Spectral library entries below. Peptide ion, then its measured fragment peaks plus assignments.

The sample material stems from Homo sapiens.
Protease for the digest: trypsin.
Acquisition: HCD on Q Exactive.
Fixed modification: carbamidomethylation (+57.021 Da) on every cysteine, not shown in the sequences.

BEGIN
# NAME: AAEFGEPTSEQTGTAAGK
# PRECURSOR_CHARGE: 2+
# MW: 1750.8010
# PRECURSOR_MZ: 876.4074
| Ion m/z | intensity | Ion |
| ----- | ----- | ----- |
| 102.055 | 5 | imm E |
| 115.087 | 5 | a2 |
| 120.081 | 4 | imm F |
| 127.503 | 4 |  |
| 129.102 | 4 | y1-H2O |
| 143.081 | 16 | b2 |
| 147.112 | 2 | y1 |
| 187.071 | 6 | internal GE |
| 199.107 | 2 | internal PT |
| 201.087 | 4 | internal AE |
| 204.134 | 6 | y2 |
| 205.097 | 3 | internal FG |
| 227.102 | 2 | internal EP |
| 249.123 | 3 | internal EF-CO |
| 258.108 | 6 | internal EQ |
| 259.107 | 3 | internal EF-H2O |
| 272.124 | 19 | b3 |
| 275.171 | 6 | y3 |
| 277.118 | 3 | internal EF |
| 329.145 | 3 |  |
| 334.139 | 9 | internal EFG |
| 346.208 | 5 | y4 |
| 348.155 | 2 | internal AEF |
| 356.144 | 3 |  |
| 391.197 | 3 | a4 |
| 405.176 | 4 | internal AEFG |
| 419.191 | 3 | b4 |
| 431.192 | 4 | internal FGEP |
| 445.171 | 3 |  |
| 448.218 | 2 | a5 |
| 458.189 | 3 |  |
| 476.213 | 5 | b5 |
| 489.197 | 2 |  |
| 504.277 | 8 | y6 |
| 516.208 | 3 |  |
| 534.219 | 3 |  |
| 543.239 | 3 | internal PTSEQ |
| 560.234 | 5 |  |
| 565.277 | 2 | y12-H2O 2+ |
| 574.282 | 17 | y12 2+ |
| 577.261 | 3 | a6 |
| 587.244 | 3 | b6-H2O |
| 605.255 | 6 | b6 |
| 605.324 | 8 | y7 |
| 660.343 | 2 |  |
| 716.355 | 3 | y8-NH3 |
| 733.383 | 5 | y8 |
| 803.353 | 2 | b8 |
| 844.401 | 6 |  |
| 855.381 | 3 |  |
| 862.426 | 5 | y9 |
| 867.898 | 2 | parent-NH3 2+ |
| 873.390 | 4 |  |
| 926.417 | 3 |  |
| 944.429 | 3 |  |
| 949.457 | 10 | y10 |
| 1050.503 | 6 | y11 |
| 1129.546 | 8 | y12-H2O |
| 1147.556 | 100 | y12 |
| 1258.589 | 2 | y13-H2O |
| 1276.601 | 5 | y13 |
| 1315.615 | 2 | y14-H2O |
| 1333.620 | 21 | y14 |
| 1480.690 | 4 | y15 |
END
Estimated confidence: near certain

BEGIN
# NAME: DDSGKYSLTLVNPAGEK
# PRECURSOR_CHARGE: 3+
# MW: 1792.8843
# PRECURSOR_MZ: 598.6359
| Ion m/z | intensity | Ion |
| ----- | ----- | ----- |
| 110.071 | 4 |  |
| 120.081 | 5 |  |
| 129.102 | 29 | y1-H2O |
| 136.075 | 8 | imm Y |
| 147.112 | 9 | y1 |
| 157.133 | 20 |  |
| 169.097 | 5 | internal PA |
| 175.119 | 5 |  |
| 185.055 | 17 |  |
| 185.128 | 8 |  |
| 185.165 | 11 | internal LV-CO |
| 186.123 | 8 | internal GK |
| 187.144 | 17 | internal LT-CO |
| 203.066 | 16 | a2 |
| 212.103 | 5 | internal NP |
| 213.159 | 4 | internal LV |
| 214.118 | 10 | internal VN |
| 215.139 | 13 | internal LT |
| 231.061 | 16 | b2 |
| 235.107 | 7 |  |
| 251.137 | 8 | y5 2+ |
| 263.102 | 5 |  |
| 291.131 | 4 |  |
| 333.176 | 21 | y3 |
| 355.161 | 13 | internal PAGE |
| 373.171 | 4 |  |
| 379.722 | 5 |  |
| 404.213 | 9 | y4 |
| 469.202 | 5 |  |
| 475.216 | 7 | b9-H2O 2+ |
| 483.255 | 4 | y5-H2O |
| 484.221 | 5 | b9 2+ |
| 501.266 | 100 | y5 |
| 503.207 | 6 | b5 |
| 517.760 | 12 |  |
| 523.250 | 4 |  |
| 568.271 | 4 |  |
| 615.308 | 82 | y6 |
| 626.268 | 5 |  |
| 626.809 | 8 |  |
| 627.314 | 8 |  |
| 636.333 | 5 |  |
| 648.262 | 6 | b6-H2O |
| 651.330 | 5 |  |
| 666.269 | 11 | b6 |
| 714.376 | 75 | y7 |
| 719.370 | 6 |  |
| 735.293 | 10 | b7-H2O |
| 737.380 | 5 |  |
| 753.302 | 17 | b7 |
| 753.397 | 6 |  |
| 754.405 | 9 |  |
| 764.414 | 5 |  |
| 827.459 | 33 | y8 |
| 835.451 | 9 |  |
| 848.376 | 9 | b8-H2O |
| 866.386 | 20 | b8 |
| 928.508 | 21 | y9 |
| 931.417 | 8 |  |
| 949.425 | 40 | b9-H2O |
| 967.435 | 26 | b9 |
| 1062.506 | 12 | b10-H2O |
| 1080.519 | 12 | b10 |
| 1252.608 | 5 |  |
END
Estimated confidence: near certain

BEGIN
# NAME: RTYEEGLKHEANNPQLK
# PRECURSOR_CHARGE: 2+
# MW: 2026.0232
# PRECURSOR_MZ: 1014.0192
| Ion m/z | intensity | Ion |
| ----- | ----- | ----- |
| 112.666 | 18 |  |
| 112.722 | 13 |  |
| 120.081 | 4 |  |
| 126.055 | 11 |  |
| 129.102 | 4 | y1-H2O |
| 138.055 | 23 |  |
| 168.065 | 5 |  |
| 175.119 | 4 |  |
| 186.076 | 6 |  |
| 204.087 | 22 |  |
| 226.119 | 5 | internal PQ |
| 303.868 | 11 |  |
| 303.890 | 10 |  |
| 339.202 | 4 | internal PQL |
| 421.187 | 4 |  |
| 485.307 | 43 | y4 |
| 550.264 | 5 | b4 |
| 599.351 | 6 | y5 |
| 600.410 | 4 |  |
| 607.316 | 6 |  |
| 679.302 | 14 | b5 |
| 697.278 | 13 |  |
| 763.348 | 4 | b13-NH3 2+ |
| 771.865 | 16 | b13 2+ |
| 784.429 | 17 | y7 |
| 828.912 | 4 |  |
| 829.403 | 3 |  |
| 849.412 | 5 | b7 |
| 849.858 | 4 |  |
| 867.400 | 4 |  |
| 875.907 | 4 | b15-NH3 2+ |
| 876.410 | 6 | b15-NH3 2+ iso1 |
| 884.421 | 44 | b15 2+ |
| 894.430 | 100 |  |
| 913.468 | 6 | y8 |
| 926.967 | 15 | y16-H2O 2+ |
| 932.452 | 11 | b16-NH3 2+ |
| 932.950 | 15 | b16-NH3 2+ iso1 |
| 940.966 | 47 | b16 2+ |
| 949.968 | 20 |  |
| 951.427 | 4 |  |
| 951.912 | 4 |  |
| 977.501 | 33 | b8 |
| 981.397 | 10 |  |
| 981.898 | 20 |  |
| 992.010 | 10 |  |
| 996.493 | 4 |  |
| 996.992 | 13 |  |
| 1005.014 | 22 | parent-H2O 2+ |
| 1005.506 | 68 | parent-NH3 2+ |
| 1050.531 | 18 | y9 |
| 1114.555 | 6 | b9 |
| 1133.559 | 76 |  |
| 1178.627 | 4 | y10 |
| 1243.602 | 15 | b10 |
| 1265.079 | 4 |  |
| 1314.641 | 5 | b11 |
| 1338.116 | 30 |  |
| 1348.732 | 4 | y12 |
| 1349.723 | 4 |  |
| 1371.569 | 42 |  |
| 1419.150 | 18 |  |
| 1428.690 | 9 | b12 |
| 1542.734 | 30 | b13 |
END
Estimated confidence: near certain